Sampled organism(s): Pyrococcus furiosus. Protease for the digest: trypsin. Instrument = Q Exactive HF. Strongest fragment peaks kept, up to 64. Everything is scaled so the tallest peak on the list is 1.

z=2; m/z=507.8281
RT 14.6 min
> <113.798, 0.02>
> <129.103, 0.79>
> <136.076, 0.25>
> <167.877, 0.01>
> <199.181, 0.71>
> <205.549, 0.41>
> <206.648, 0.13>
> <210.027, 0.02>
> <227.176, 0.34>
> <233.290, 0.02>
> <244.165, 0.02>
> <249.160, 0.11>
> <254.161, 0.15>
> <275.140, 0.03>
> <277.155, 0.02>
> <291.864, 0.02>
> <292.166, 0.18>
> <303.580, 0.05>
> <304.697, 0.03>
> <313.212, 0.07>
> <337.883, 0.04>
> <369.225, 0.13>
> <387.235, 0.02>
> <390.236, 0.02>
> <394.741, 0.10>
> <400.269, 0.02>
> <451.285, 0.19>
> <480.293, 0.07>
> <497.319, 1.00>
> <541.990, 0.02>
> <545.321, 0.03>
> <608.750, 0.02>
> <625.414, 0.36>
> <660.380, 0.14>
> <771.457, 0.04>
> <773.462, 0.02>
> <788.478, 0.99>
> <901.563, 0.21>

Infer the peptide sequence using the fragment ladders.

The precursor m/z of 507.8281 at charge 2+ translates to a neutral mass of 1013.642 Da.

In the y series, reading runs from the C-terminus and begins at water plus a proton (19.018):
y2 244.165: +225.147 = a gap, perhaps K + P
y3 400.269: +156.104 = R
y4 497.319: +97.050 = P
y5 625.414: +128.095 = K
y6 788.478: +163.064 = Y
y7 901.563: +113.085 = L/I
MH+ minus the last y ion: 113.09 = L/I

Stepping through the b ions from the N-terminus, beginning from a proton (1.007):
b2 227.176: +226.169 = tentatively L/I + L/I
b3 390.236: +163.060 = Y

That gives LLYKPR(225.147 Da); these steps do not settle the rest. Read L as L or I.

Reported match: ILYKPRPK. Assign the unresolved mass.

- PK: calculated 225.148, observed 225.147
The peptide's calculated mass is 1013.639 Da.

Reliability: secure
Assignments:
mz,ion
129.103,y1-H2O
136.076,Y immonium
199.181,a2
227.176,b2
244.165,y2
249.160,int(LY-CO)
254.161,int(PR)
277.155,int(LY)
292.166,int(YK)
304.697,y5-NH3(2+)
313.212,y5(2+)
390.236,b3
394.741,y6(2+)
400.269,y3
451.285,y7(2+)
480.293,y4-NH3
497.319,y4
545.321,int(YKPR)
625.414,y5
771.457,y6-NH3
788.478,y6
901.563,y7